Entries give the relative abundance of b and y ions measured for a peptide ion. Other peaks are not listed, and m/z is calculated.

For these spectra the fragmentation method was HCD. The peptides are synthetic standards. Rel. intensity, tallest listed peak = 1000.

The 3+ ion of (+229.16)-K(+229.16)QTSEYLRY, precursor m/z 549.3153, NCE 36
* 182.081 : 100 [y1]
* 294.218 : 150 [b1 2+]
* 338.182 : 40 [y2]
* 358.247 : 80 [b2 2+]
* 408.771 : 100 [b3 2+]
* 451.266 : 90 [y3]
* 452.287 : 100 [b4 2+]
* 516.808 : 1000 [b5 2+]
* 587.428 : 30 [b1]
* 598.340 : 920 [b6 2+]
* 614.330 : 160 [y4]
* 654.882 : 410 [b7 2+]
* 743.372 : 60 [y5]
* 830.404 : 190 [y6]
* 931.452 : 130 [y7]
* 1032.609 : 60 [b5]
* 1059.510 : 170 [y8]

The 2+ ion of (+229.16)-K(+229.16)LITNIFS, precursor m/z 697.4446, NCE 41
* 253.118 : 70 [y2]
* 457.826 : 530 [b4 2+]
* 514.847 : 1000 [b5 2+]
* 571.389 : 60 [b6 2+]
* 587.428 : 150 [b1]
* 700.512 : 90 [b2]
* 813.596 : 60 [b3]
* 914.644 : 30 [b4]
* 1028.687 : 120 [b5]

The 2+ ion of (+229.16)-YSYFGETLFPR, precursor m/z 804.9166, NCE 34
* 175.119 : 363 [y1]
* 272.172 : 737 [y2]
* 393.234 : 1000 [b1]
* 419.240 : 250 [y3]
* 480.266 : 538 [b2]
* 532.324 : 100 [y4]
* 633.372 : 675 [y5]
* 643.329 : 438 [b3]
* 762.414 : 137 [y6]
* 790.397 : 475 [b4]
* 819.436 : 288 [y7]
* 847.419 : 225 [b5]
* 966.504 : 225 [y8]
* 976.461 : 488 [b6]
* 1077.509 : 400 [b7]
* 1129.568 : 213 [y9]
* 1190.593 : 288 [b8]
* 1216.600 : 488 [y10]
* 1337.661 : 137 [b9]
* 1434.714 : 38 [b10]